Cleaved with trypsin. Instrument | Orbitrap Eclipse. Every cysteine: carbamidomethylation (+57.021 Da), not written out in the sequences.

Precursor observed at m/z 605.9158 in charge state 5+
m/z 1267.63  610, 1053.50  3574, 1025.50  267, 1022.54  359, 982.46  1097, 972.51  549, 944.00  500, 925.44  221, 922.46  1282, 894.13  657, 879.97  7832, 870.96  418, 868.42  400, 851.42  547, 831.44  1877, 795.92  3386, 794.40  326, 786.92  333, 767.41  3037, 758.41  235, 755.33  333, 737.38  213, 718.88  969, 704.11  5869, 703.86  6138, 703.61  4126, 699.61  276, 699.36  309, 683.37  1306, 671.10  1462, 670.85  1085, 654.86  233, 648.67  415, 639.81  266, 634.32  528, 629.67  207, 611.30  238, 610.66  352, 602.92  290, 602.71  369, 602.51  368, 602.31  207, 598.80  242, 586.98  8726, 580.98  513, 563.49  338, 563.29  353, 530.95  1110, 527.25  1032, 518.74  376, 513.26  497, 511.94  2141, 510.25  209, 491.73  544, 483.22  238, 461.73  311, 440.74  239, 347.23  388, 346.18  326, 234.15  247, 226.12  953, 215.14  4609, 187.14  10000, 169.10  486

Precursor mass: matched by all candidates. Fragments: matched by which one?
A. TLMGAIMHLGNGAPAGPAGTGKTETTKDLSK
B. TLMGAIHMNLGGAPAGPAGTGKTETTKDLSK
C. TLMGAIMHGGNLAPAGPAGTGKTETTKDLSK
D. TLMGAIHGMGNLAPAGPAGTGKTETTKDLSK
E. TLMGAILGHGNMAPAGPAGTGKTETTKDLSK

B
b and y ions matched: 22 for A, 24 for B, 20 for C, 20 for D and 20 for E.

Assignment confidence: 99%
Fragment matches: 169.10: int AP; 187.14: a_2; 215.14: b_2; 226.12: int GAP; 234.15: y_2; 346.18: b_3; 347.23: y_3; 511.94: y_15(3+); 530.95: y_16(3+); 586.98: y_18(3+); 598.80: b_12(2+); 602.31: precursor-H2O(5+); 602.51: precursor-NH3(5+); 602.71: precursor-NH3(5+) M+1; 602.92: precursor-NH3(5+) M+2; 610.66: y_19(3+); 629.67: y_20(3+); 634.32: b_13(2+); 648.67: y_21(3+); 654.86: y_12(2+); 683.37: y_13(2+); 718.88: y_14(2+); 758.41: y_15-H2O(2+); 767.41: y_15(2+); 786.92: y_16-H2O(2+); 795.92: y_16(2+); 831.44: y_17(2+); 870.96: y_18-H2O(2+); 879.97: y_18(2+); 894.13: y_28(3+); 944.00: y_20(2+); 972.51: y_21(2+); 1022.54: y_9; 1267.63: b_13